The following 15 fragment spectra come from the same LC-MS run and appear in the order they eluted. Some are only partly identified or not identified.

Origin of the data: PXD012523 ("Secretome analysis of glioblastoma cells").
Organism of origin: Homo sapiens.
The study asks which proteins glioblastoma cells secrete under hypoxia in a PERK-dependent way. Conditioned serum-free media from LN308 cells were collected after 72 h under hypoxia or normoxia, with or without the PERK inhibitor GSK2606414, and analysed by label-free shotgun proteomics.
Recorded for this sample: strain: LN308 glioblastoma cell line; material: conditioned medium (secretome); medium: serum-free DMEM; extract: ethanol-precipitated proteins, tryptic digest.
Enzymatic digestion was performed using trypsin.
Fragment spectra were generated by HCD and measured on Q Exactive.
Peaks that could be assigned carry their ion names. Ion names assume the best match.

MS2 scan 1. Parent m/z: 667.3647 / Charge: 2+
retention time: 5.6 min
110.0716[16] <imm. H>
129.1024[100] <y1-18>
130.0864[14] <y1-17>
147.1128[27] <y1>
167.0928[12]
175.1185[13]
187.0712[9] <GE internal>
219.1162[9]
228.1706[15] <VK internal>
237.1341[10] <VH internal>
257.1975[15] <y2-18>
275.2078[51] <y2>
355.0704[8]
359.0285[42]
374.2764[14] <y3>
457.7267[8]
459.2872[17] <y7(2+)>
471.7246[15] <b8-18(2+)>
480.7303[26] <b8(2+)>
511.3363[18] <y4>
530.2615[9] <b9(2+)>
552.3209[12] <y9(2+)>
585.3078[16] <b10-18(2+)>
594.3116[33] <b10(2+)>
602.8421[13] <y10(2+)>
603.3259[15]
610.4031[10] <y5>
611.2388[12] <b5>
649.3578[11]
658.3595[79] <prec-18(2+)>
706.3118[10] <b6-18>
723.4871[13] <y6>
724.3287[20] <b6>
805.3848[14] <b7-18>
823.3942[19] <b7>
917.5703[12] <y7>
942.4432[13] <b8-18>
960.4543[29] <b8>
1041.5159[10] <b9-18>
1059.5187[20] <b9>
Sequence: ETGEH[Carbamidomethyl]LVHVKK
P(correct): 75%

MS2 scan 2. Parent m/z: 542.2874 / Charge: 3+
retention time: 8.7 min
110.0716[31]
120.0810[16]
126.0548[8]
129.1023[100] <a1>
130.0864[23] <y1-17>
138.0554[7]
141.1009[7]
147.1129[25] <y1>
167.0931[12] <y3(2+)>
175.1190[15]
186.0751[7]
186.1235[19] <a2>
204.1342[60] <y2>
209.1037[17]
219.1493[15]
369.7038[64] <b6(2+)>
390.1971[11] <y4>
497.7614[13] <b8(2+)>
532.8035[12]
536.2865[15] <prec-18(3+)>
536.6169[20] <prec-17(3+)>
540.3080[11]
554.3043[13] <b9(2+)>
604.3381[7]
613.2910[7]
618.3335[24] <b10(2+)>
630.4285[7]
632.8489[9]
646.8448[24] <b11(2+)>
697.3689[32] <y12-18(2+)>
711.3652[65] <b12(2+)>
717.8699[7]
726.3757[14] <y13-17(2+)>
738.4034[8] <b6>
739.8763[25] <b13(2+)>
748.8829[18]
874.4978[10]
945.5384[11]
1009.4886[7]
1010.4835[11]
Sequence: [Carbamidomethyl]-VGRRPDQQLQGEGK
P(correct): 60%

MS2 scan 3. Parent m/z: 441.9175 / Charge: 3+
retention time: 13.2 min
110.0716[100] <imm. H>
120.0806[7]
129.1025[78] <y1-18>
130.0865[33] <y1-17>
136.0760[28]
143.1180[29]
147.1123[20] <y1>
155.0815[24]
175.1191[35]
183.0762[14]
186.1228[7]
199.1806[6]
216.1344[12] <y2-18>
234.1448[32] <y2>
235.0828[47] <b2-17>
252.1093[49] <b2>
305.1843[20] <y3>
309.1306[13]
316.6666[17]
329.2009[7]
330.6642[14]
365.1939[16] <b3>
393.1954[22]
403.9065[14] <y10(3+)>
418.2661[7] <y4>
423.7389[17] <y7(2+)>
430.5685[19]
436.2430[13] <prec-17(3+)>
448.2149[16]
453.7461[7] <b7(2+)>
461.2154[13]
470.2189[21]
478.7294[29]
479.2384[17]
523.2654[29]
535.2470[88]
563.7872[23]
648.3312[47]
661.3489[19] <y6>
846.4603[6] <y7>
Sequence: NHIIK[Carbamidomethyl]DQLASK
P(correct): 75%

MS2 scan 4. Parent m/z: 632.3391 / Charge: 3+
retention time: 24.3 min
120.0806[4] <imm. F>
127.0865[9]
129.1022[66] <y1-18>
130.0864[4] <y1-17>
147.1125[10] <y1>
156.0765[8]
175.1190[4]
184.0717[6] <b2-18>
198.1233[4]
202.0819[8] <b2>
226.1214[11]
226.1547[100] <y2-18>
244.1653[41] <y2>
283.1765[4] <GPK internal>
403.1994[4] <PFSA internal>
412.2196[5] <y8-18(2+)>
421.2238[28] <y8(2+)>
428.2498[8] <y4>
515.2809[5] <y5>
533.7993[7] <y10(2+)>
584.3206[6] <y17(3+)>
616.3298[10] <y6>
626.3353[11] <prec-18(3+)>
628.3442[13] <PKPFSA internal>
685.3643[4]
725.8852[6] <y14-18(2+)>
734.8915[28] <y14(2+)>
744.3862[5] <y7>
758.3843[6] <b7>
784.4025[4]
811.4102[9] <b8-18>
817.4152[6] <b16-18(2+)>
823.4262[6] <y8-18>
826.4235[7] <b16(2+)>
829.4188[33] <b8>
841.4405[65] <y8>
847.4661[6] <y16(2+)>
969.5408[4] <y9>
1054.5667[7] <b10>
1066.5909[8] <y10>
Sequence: [Carbamidomethyl]-SGPKPFSAPKPQTSPSPK
P(correct): 70%

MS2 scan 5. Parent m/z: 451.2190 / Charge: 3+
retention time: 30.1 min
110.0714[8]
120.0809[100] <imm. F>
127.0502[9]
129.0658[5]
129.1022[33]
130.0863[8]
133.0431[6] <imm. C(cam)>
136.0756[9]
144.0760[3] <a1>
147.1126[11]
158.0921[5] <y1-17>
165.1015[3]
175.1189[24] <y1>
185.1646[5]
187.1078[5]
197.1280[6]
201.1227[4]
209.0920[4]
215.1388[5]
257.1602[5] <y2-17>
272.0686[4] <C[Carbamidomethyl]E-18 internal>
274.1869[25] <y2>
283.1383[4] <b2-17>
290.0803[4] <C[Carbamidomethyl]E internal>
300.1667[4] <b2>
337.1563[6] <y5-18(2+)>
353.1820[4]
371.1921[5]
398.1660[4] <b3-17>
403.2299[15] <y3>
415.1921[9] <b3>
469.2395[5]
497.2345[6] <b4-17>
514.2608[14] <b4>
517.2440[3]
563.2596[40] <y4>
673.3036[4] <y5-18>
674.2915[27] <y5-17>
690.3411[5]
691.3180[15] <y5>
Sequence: [Carbamidomethyl]-NKDVFQC[Carbamidomethyl]EVR
P(correct): 70%

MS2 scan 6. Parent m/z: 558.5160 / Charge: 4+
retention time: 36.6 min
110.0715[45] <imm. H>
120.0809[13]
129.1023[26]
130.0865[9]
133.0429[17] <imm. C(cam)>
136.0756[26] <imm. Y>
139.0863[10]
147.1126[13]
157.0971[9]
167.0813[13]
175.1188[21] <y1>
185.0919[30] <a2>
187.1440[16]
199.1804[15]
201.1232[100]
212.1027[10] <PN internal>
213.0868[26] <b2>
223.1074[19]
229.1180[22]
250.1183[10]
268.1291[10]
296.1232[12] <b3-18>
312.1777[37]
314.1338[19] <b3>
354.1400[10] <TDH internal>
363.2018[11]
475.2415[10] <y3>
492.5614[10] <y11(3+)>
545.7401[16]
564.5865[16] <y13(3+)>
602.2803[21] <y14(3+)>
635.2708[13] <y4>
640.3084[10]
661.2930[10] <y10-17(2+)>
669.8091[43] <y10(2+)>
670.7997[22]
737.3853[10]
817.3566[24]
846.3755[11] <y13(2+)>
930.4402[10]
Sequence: [Delta:H(2)C(2)]-EGTLITDHPNIQNHC[Carbamidomethyl]HYR
P(correct): 85%
Intensity explained: 45% | Stretches of unproven order: E1-G2, T6-D7, P9-H14, H16-Y17

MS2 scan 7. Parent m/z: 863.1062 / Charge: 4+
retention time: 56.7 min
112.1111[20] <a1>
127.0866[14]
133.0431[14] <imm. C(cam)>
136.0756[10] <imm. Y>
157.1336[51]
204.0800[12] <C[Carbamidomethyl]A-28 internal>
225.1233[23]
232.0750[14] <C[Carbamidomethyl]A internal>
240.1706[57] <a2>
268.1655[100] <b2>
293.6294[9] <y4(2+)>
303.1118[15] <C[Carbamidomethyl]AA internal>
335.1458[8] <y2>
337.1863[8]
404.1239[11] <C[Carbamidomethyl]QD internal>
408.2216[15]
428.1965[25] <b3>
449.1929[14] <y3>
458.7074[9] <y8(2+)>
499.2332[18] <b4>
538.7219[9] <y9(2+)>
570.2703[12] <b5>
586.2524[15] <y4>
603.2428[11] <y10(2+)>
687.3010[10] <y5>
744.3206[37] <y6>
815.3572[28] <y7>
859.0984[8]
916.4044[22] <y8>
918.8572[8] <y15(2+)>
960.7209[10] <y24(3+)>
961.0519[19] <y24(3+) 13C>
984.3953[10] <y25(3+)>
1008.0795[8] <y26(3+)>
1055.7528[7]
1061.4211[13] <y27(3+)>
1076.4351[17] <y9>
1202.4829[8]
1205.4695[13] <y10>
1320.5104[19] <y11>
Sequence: [Delta:H(2)C(2)]-IQC[Carbamidomethyl]AAGYEQSEHNVC[Carbamidomethyl]QDIDEC[Carbamidomethyl]TAGTHNC[Carbamidomethyl]R
P(correct): 90%
Intensity explained: 82% | Stretches of unproven order: I1-Q2, G6-V14, C15-I18, C28-R29

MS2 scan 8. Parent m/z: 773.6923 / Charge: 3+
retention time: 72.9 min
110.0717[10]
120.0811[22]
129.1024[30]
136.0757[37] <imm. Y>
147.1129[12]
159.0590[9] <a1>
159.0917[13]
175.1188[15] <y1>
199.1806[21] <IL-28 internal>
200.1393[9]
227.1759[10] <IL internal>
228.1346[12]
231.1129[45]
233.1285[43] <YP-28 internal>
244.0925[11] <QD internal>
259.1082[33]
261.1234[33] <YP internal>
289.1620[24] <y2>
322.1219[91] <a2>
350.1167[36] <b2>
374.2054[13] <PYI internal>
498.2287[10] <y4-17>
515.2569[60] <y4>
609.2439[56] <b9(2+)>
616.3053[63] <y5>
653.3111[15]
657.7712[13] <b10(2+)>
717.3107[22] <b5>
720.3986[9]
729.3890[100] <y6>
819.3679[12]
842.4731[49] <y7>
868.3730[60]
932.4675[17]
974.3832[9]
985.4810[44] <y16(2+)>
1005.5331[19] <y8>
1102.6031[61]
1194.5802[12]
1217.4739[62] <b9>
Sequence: [Delta:H(2)C(2)]-C[Carbamidomethyl]YPRNPC[Carbamidomethyl]QDPYILTPENR
P(correct): 90%
Intensity explained: 69% | Stretches of unproven order: C1-Y2, P3-N5, P6-D9, P15-E16

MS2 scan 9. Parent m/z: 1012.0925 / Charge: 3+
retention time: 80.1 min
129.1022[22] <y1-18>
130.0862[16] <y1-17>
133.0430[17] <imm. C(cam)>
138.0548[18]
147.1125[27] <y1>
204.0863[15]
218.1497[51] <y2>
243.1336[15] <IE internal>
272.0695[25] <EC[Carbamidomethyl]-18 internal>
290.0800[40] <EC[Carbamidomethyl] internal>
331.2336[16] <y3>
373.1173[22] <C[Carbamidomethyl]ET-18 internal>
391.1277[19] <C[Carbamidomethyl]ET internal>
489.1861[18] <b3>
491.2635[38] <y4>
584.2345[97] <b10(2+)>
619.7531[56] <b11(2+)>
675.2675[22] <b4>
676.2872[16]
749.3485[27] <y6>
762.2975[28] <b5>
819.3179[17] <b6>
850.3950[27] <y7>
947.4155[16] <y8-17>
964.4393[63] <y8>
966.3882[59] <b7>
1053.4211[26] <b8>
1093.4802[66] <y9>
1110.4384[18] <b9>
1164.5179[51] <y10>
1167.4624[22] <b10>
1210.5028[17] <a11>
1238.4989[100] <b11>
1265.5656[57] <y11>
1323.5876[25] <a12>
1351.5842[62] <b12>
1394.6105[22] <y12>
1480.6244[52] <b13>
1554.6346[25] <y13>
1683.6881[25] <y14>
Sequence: [Carbamidomethyl]-C[Carbamidomethyl]DRWSGFSGGAIEC[Carbamidomethyl]ETAENTEEC[Carbamidomethyl]IAK
P(correct): 75%

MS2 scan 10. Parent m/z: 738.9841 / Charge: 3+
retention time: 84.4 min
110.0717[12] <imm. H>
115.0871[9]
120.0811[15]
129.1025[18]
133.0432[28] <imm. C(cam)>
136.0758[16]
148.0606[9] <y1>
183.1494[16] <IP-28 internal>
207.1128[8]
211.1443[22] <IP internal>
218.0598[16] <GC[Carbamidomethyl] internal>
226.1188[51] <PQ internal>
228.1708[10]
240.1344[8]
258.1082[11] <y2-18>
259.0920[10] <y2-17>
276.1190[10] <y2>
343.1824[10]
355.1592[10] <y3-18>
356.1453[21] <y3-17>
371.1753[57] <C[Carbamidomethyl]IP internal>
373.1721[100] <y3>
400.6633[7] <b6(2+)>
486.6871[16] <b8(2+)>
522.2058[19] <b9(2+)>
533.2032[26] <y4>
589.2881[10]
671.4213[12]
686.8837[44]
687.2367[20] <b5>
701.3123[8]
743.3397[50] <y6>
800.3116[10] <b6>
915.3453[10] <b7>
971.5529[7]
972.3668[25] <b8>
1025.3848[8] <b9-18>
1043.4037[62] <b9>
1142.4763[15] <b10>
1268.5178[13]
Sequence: HQC[Carbamidomethyl]TC[Carbamidomethyl]IDGAVGC[Carbamidomethyl]IPLC[Carbamidomethyl]PQE
P(correct): 99%
Intensity explained: 77% | Stretches of unproven order: H1-C5, G11-I13, P14-L15

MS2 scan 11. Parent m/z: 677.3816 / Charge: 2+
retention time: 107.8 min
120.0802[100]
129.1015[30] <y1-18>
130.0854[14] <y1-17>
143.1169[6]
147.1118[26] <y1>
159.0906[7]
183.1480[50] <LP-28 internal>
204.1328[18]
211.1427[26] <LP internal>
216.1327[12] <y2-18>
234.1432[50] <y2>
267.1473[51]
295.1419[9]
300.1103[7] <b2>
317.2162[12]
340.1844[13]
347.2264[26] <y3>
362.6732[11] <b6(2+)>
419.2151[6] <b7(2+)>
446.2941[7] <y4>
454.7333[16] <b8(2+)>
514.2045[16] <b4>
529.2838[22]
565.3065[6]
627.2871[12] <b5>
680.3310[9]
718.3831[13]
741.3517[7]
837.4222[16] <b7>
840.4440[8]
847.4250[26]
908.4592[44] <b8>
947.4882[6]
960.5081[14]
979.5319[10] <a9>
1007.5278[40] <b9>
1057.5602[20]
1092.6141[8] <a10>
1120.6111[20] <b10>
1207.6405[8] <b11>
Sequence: C[Pyro-carbamidomethyl]RVDLPLAVLSK
P(correct): 75%

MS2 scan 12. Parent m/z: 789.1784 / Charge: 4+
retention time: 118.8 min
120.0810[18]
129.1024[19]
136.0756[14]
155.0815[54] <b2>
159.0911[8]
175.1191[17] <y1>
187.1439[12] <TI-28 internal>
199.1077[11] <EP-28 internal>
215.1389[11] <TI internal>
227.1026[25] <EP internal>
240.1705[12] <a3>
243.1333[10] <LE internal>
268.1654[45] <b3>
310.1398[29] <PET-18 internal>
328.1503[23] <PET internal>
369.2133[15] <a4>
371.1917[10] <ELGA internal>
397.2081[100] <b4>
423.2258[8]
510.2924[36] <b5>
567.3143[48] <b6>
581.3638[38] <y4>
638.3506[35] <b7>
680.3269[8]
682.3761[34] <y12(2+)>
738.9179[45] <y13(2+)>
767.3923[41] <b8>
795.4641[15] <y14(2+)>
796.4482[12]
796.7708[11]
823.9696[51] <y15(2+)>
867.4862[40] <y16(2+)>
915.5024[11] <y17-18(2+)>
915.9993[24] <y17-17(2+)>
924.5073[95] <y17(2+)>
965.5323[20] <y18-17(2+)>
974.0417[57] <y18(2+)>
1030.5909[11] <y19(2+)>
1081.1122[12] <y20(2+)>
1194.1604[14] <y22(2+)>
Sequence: [Delta:H(2)C(2)]-AGLELGAEPETIVNSGLISPEGLAIDHIRR
P(correct): 90%
Intensity explained: 91% | Stretches of unproven order: A1-G2, P9-E10, S19-D26, H27-R29

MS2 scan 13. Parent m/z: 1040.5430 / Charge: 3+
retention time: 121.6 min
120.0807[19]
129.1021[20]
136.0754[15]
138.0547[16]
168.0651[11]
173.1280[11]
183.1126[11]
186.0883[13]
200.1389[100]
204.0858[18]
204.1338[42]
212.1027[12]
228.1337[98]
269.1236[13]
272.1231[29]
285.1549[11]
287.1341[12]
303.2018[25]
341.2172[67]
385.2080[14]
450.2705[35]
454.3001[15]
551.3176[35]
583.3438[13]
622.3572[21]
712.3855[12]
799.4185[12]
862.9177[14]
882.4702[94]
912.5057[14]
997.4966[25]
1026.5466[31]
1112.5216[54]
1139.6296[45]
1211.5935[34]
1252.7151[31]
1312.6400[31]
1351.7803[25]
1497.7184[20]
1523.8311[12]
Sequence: unidentified

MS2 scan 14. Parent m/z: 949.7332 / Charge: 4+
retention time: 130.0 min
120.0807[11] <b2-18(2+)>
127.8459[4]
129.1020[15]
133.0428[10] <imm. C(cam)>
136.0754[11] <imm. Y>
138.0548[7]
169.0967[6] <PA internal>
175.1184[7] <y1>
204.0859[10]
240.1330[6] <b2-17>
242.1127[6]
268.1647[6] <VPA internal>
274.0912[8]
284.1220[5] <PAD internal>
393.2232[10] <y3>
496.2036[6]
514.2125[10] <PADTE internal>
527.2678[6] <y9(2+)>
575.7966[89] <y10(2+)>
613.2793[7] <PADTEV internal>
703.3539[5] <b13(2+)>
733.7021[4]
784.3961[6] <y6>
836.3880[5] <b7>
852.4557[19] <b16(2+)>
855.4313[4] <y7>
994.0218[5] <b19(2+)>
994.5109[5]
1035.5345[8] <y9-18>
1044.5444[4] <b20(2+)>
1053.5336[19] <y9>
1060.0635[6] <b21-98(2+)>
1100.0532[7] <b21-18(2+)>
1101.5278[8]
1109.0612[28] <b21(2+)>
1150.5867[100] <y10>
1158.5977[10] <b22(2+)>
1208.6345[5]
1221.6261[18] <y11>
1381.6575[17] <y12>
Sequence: KQS[Phospho]LGELIGTLNAAKVPADTEVVC[Carbamidomethyl]APPTAYIDFAR
P(correct): 80%

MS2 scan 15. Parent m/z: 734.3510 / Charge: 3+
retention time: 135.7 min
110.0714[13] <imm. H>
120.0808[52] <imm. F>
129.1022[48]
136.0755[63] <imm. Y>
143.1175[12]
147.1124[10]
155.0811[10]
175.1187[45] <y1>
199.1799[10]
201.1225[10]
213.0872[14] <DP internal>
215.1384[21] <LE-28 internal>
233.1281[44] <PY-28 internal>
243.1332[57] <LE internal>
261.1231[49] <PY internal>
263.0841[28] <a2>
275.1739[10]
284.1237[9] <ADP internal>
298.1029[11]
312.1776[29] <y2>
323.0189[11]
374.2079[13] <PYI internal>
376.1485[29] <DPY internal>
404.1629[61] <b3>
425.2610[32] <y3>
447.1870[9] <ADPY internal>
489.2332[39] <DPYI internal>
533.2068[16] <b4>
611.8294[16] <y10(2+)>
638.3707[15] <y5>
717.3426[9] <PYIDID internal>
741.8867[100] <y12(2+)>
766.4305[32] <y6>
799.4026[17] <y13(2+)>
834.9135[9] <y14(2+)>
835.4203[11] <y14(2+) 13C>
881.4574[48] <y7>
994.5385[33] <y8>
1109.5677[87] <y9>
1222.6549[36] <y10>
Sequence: C[Pyro-carbamidomethyl]FLEADPYIDIDQNVLHR
P(correct): 70%